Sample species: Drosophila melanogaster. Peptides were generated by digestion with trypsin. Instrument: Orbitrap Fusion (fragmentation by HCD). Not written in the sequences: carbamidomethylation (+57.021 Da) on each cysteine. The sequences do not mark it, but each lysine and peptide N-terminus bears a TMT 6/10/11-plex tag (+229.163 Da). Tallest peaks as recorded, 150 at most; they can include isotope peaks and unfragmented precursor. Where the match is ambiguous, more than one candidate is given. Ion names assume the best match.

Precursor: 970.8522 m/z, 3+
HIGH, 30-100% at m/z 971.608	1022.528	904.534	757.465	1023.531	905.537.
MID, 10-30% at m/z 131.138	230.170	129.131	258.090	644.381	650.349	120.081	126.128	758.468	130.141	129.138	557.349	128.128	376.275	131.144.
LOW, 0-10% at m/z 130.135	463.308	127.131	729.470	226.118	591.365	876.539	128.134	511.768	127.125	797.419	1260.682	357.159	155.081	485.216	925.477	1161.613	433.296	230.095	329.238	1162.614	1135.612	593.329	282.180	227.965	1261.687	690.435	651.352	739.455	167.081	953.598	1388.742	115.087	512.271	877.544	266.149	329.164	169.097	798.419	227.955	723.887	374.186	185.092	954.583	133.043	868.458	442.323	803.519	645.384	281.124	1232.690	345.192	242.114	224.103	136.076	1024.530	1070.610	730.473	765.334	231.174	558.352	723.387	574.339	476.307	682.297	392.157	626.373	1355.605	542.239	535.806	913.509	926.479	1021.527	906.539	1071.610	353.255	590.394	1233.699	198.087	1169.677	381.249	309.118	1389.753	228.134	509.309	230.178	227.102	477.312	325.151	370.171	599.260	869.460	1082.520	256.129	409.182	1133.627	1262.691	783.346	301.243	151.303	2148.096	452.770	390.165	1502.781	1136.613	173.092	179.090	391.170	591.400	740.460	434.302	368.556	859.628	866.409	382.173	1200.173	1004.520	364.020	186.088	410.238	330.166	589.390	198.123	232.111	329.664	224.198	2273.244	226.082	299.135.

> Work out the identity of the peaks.
120.081,immonium F
126.128,tag reporter
127.125,tag reporter
127.131,tag reporter
128.128,tag reporter
128.134,tag reporter
129.131,tag reporter
129.138,tag reporter
130.135,tag reporter
130.141,tag reporter
131.138,tag reporter
131.144,tag reporter
133.043,immonium C(cam)
155.081,internal PG
173.092,internal TA
186.088,internal QG
226.118,internal PGA
228.134,internal VQ
230.095,internal PC-CO
230.170,intact tag
231.174,intact tag 13C
258.090,internal PC
282.180,internal AIP
301.243,a1
329.238,b1
357.159,internal PCV
376.275,y1
433.296,y2
434.302,y2 13C
442.323,b2
485.216,internal PCVQ
511.768,y8++
512.271,y8++ 13C
542.239,internal PCVQG
557.349,b3
558.352,b3 13C
593.329,y3
599.260,internal PCVQGG
626.373,b4-H2O
644.381,b4
645.384,b4 13C
650.349,y4
651.352,y4 13C
729.470,a5
730.473,a5 13C
739.455,b5-H2O
740.460,b5-H2O 13C
757.465,b5
758.468,b5 13C
797.419,y5
798.419,y5 13C
868.458,y6
869.460,y6 13C
876.539,a6
877.544,a6 13C
904.534,b6
905.537,b6 13C
906.539,b6 13C2
925.477,y7
926.479,y7 13C
1022.528,y8
1023.531,y8 13C
1024.530,y8 13C2
1133.627,a8
1135.612,y9
1136.613,y9 13C
1161.613,b8
1162.614,b8 13C
1232.690,a9
1233.699,a9 13C
1260.682,b9
1261.687,b9 13C
1262.691,b9 13C2
1388.742,b10
1389.753,b10 13C
1502.781,b12

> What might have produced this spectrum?
VLDSLFPCVQGGTTAIPGAFGCGK - 0.90

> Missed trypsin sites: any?
Zero.